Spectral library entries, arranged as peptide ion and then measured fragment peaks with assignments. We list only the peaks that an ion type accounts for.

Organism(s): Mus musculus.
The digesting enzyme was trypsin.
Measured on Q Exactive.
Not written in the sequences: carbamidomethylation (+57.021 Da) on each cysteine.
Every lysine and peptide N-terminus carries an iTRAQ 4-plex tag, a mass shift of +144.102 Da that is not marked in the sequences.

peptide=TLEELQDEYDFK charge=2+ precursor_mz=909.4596
438.283   100 <y2>; 291.215   75 <y1>; 145.109   49 <intact tag>; 246.158   45 <b1>; 488.286   38 <b3>; 617.328   37 <b4>
136.076   35 <immonium Y>; 218.161   27 <a1>; 845.417   22 <y5>; 553.315   21 <y3>; 716.377   15 <y4>; 359.242   15 <b2>
102.055   15 <immonium E>
Est. probability: 0.99

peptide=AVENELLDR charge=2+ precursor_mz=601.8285
175.119   100 <y1>; 987.511   57 <y8>; 216.146   45 <b1>; 687.344   45 <b5>; 888.443   44 <y7>; 145.108   41 <intact tag>
759.400   33 <y6>; 516.314   24 <y4>; 188.151   24 <a1>; 315.215   20 <b2>; 444.258   19 <b3>; 800.427   17 <b6>
558.301   16 <b4>; 273.119   13 <y2-NH3>; 287.220   10 <a2>; 158.092   9 <y1-NH3>; 244.093   9 <internal EN>; 645.357   9 <y5>
870.433   9 <y7-H2O>; 659.348   7 <a5>; 386.203   7 <y3-NH3>; 357.176   7 <internal NEL>; 373.135   7 <internal ENE>; 290.146   6 <y2>
742.373   6 <y6-NH3>; 593.319   6 <precursor-NH3^2+>; 403.229   6 <y3>; 416.263   6 <a3>; 592.825   5 <precursor-H2O^2+>; 229.118   5 <internal VE>
355.125   5 <internal ENE-H2O>; 1028.539   5 <b8>; 112.087   4 <immonium R-NH3>; 226.082   4 <internal EN-H2O>; 486.220   3 <internal ENEL>
Est. probability: 0.99

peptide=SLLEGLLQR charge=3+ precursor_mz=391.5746
416.261   100 <y3>; 345.225   92 <b2>; 175.119   87 <y1>; 232.141   55 <b1>; 303.177   55 <y2>; 145.108   52 <intact tag>
458.309   50 <b3>; 286.151   37 <y2-NH3>; 586.366   35 <y5>; 430.314   31 <a3>; 102.055   25 <immonium E>; 317.230   24 <a2>
644.373   24 <b5>; 158.092   18 <y1-NH3>; 204.146   15 <a1>; 399.235   14 <y3-NH3>; 529.345   12 <y4>; 327.214   10 <b2-H2O>
697.396   8 <y6-H2O>; 715.408   6 <y6>; 112.087   6 <immonium R-NH3>; 157.108   6 <y1-H2O>
Est. probability: 0.99